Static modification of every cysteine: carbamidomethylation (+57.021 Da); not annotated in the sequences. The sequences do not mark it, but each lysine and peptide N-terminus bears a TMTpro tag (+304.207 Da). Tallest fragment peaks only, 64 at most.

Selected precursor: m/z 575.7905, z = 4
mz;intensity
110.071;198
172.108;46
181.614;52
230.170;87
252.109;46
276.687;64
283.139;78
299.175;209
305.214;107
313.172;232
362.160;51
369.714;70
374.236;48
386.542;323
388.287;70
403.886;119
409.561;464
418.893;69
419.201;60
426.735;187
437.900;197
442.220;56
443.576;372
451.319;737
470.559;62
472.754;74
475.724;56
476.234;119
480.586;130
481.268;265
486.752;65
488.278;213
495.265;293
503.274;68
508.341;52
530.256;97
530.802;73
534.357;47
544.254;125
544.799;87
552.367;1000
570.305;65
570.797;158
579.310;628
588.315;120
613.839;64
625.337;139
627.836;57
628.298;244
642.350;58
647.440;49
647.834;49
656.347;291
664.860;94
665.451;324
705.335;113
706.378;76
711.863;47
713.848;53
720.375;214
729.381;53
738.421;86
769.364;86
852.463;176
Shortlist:
1. S[Phospho]NHLNHVS[Phospho]PGQLTK | high
Calculated monoisotopic mass: 2299.1372 Da
Share of listed intensity explained: 48%
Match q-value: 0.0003
Protein: Cyclin-Y-like protein 1 (CCNYL1, Q8N7R7)
Position in protein: 105-118
Taxon: Homo sapiens
Observed mass: 2299.133 Da
Order not fixed by the main ion series: S1-H3, L4-N5, V7-Q11
What each peak is: imm H (110.071), internal NH (252.109), y2^2+ (276.687), internal PGQ (283.139), tag ion (305.214), b3-H3PO4^2+ (313.172), b3^2+ (362.160), b4-H3PO4^2+ (369.714), b5-H3PO4^2+ (426.735), y1 (451.319), b5^2+ (475.724), b2-H3PO4 (488.278), b6-H3PO4^2+ (495.265), y2-H2O (534.357), b6^2+ (544.254), b7-H3PO4^2+ (544.799), y2 (552.367), b3-H3PO4 (625.337), b8-H3PO4^2+ (628.298), y3-H2O (647.440), y3 (665.451), b10-H3PO4^2+ (705.335), b4-H3PO4 (738.421), b11-H3PO4^2+ (769.364), b5-H3PO4 (852.463)

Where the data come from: The sample under study is from Homo sapiens. Experimental condition: strain: RPE1; material: cells; tmt mix: wild type and Cdh1 mutant, barasertib and untreated. For digestion, trypsin was used. Mass spectrometer: Orbitrap Eclipse. Fragmentation method: HCD.